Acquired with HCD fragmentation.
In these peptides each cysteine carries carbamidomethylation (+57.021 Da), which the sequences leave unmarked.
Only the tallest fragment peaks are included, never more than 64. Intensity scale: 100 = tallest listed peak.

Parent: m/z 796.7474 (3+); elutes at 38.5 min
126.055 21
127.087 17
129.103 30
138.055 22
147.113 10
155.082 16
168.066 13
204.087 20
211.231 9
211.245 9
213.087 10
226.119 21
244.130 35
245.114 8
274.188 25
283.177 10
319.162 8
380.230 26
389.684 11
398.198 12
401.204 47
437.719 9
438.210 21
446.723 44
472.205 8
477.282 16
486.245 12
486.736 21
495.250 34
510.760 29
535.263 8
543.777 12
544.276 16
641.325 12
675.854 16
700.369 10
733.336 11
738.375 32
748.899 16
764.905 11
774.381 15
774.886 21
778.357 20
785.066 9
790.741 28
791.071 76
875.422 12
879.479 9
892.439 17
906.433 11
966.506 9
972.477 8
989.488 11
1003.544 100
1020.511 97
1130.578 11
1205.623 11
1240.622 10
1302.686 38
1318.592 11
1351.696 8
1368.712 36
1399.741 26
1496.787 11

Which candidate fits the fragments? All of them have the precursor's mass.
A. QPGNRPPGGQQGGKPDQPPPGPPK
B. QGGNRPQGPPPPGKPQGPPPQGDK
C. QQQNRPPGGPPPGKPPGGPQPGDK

The answer is B. The number of matched b and y ions is 7 for A, 21 for B and 5 for C.

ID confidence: 0.99
Fragment ions:
127.087  internal GP-28
129.103  y1-18
147.113  y1
155.082  internal GP
226.119  internal PQ
244.130  y2-18
245.114  y2-17
283.177  internal PGK
319.162  y3
380.230  internal PPGK
389.684  b8-17(2+)
398.198  b8(2+)
437.719  b9-18(2+)
438.210  b9-17(2+)
446.723  b9(2+)
477.282  internal PPPGK
486.245  b10-18(2+)
486.736  b10-17(2+)
495.250  b10(2+)
510.760  y10(2+)
535.263  b11-17(2+)
543.777  b11(2+)
544.276  y5
641.325  y6
675.854  b14-18(2+)
700.369  y14(2+)
748.899  y15(2+)
778.357  b8-17
790.741  precursor-18(3+)
791.071  precursor-17(3+)
875.422  b9-17
892.439  b9
906.433  y9-17
972.477  b10-17
989.488  b10
1020.511  y10
1130.578  y23(2+)
1205.623  y12
1240.622  b13
1302.686  y13
1351.696  b14-17
1368.712  b14
1399.741  y14
1496.787  y15